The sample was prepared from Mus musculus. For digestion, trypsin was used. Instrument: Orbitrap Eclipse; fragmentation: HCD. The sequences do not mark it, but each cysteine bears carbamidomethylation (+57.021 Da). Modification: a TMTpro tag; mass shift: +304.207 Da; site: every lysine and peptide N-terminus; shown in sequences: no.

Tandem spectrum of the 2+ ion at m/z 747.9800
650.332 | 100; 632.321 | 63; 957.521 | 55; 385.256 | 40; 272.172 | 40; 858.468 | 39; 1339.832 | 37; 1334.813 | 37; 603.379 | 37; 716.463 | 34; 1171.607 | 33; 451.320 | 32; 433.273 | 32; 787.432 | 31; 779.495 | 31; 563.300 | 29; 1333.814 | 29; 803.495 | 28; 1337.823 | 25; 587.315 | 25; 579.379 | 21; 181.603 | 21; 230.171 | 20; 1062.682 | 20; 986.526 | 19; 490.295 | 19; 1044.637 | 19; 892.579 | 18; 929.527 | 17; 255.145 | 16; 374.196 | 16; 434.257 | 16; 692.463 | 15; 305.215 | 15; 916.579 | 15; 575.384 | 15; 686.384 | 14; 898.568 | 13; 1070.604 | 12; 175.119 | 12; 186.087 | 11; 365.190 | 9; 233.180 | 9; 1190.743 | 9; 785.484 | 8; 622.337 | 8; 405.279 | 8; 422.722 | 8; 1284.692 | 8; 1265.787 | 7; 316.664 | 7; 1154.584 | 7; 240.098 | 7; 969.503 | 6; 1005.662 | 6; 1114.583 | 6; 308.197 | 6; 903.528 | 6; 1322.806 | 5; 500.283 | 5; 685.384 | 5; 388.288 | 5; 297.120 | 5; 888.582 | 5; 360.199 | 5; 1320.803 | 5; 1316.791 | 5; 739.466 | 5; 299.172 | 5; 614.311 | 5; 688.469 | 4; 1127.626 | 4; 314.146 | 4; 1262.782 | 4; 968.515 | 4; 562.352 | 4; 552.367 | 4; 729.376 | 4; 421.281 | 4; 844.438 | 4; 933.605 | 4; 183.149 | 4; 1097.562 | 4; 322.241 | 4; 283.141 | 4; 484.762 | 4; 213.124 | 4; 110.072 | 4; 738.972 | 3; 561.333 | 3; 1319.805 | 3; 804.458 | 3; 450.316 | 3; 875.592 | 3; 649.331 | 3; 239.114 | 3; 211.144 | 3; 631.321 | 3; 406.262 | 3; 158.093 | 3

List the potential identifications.
QGLLSLQK [firm]

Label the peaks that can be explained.
603.379: b3; 716.463: b4; 451.320: y1; 433.273: b1; 779.495: y4; 803.495: b5; 579.379: y2; 1062.682: y7; 490.295: b2; 1044.637: b7; 892.579: y5; 692.463: y3; 305.215: intact tag; 916.579: b6; 575.384: a3; 898.568: b6-H2O; 785.484: b5-H2O; 405.279: a1; 1005.662: y6; 888.582: a6; 739.466: prec-NH3²⁺; 688.469: a4; 562.352: y2-NH3; 738.972: prec-H2O²⁺

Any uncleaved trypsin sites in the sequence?
No.

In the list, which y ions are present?
y1, y2, y3, y4, y5, y6 and y7.

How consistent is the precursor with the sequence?
Calculation gives m/z 747.9786, hence an error of +1.9 ppm.

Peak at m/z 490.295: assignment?
At m/z 490.295 the ion is b2, which denotes the first 2 residues (QG), charge 1+.